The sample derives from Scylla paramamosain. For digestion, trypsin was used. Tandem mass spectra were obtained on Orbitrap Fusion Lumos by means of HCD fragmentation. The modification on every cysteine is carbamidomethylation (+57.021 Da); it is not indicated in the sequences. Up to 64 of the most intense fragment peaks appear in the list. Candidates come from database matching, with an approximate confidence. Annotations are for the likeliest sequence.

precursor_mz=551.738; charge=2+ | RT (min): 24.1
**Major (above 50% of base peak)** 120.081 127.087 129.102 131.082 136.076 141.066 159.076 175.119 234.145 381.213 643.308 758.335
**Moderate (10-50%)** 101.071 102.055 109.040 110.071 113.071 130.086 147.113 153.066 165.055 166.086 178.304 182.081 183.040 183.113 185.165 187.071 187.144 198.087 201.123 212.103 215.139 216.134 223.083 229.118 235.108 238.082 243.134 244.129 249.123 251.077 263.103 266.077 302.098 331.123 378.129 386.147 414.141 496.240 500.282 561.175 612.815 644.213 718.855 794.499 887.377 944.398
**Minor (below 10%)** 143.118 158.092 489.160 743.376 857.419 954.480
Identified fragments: imm(F) (120.081); a2 (131.082); y2 (234.145); b2 (159.076); y3 (381.213); y6 (758.335); b2-H2O (141.066); y1-H2O (129.102); y5 (643.308); y4 (496.240); y8 (944.398); DFD internal (378.129); DF internal (263.103); GE internal (187.071); y1 (147.113); b3-H2O (198.087); FS internal (235.108); GED internal (302.098); y1-NH3 (130.086); imm(E) (102.055); y2-H2O (216.134); y7 (887.377)
Likeliest peptide: GTGEDFDFSK (99%)
Modified residues: none | Formula: C48H67N11O19 | Calculated mass: 1101.4615 Da | Cleavages seen: 8 of 9 | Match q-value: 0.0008 | Protein match: Rab GDP dissociation inhibitor (O3P69_000080, A0AAW0UXG0) | Location: 426-435 | Species: Scylla paramamosain | Order not fixed by the main ion series: G1-T2